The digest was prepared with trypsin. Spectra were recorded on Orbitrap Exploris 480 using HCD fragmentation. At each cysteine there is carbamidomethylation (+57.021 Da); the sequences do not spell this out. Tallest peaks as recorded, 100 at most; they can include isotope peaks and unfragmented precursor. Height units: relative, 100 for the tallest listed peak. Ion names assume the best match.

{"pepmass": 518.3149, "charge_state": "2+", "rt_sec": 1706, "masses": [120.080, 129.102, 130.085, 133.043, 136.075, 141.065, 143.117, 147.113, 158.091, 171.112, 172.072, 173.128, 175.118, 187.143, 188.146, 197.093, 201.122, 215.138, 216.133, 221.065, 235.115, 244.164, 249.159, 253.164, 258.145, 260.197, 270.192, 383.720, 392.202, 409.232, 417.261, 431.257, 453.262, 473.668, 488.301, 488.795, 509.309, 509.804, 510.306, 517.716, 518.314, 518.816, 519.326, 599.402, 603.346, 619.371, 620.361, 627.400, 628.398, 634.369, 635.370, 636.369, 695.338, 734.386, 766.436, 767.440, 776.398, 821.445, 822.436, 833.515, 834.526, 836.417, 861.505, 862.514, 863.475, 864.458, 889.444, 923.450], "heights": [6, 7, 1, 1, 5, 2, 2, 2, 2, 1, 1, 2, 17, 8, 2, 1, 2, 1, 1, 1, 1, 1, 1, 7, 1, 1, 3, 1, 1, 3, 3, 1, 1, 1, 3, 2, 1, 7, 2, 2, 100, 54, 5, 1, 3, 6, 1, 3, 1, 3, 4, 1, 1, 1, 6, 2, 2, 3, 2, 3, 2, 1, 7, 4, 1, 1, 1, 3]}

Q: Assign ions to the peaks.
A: 175.118 [y1 +R], 409.232 [y3 +PH], 619.371 [y5 +PL], 766.436 [y6 +F], 383.720 [y6²⁺], 270.192 [b2 +IR], 417.261 [b3 +F], 627.400 [b5 +PL], 861.505 [b7 +PH], 431.257 [b7²⁺], 158.091 [y1-NH3], 392.202 [y3-NH3], 453.262 [y7-NH3²⁺], 253.164 [b2-NH3], 599.402 [a5], 833.515 [a7], 509.309 [parent-H2O²⁺], 509.804 [parent-NH3²⁺], 518.314 [parent²⁺], 120.080 [Imm-F], 510.306 [parent-NH3²⁺ iso1], 518.816 [parent²⁺ iso1], 628.398 [b5 iso1], 767.440 [y6 iso1], 834.526 [a7 iso1], 862.514 [b7 iso1]

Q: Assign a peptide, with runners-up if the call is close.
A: IRFPLPHR
Confidence in the match: 85%
Runners-up: none close

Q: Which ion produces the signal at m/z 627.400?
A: The ion b5 accounts for m/z 627.400: the first 5 residues (IRFPL), charge 1+.

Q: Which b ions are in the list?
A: b2, b3, b5 and b7.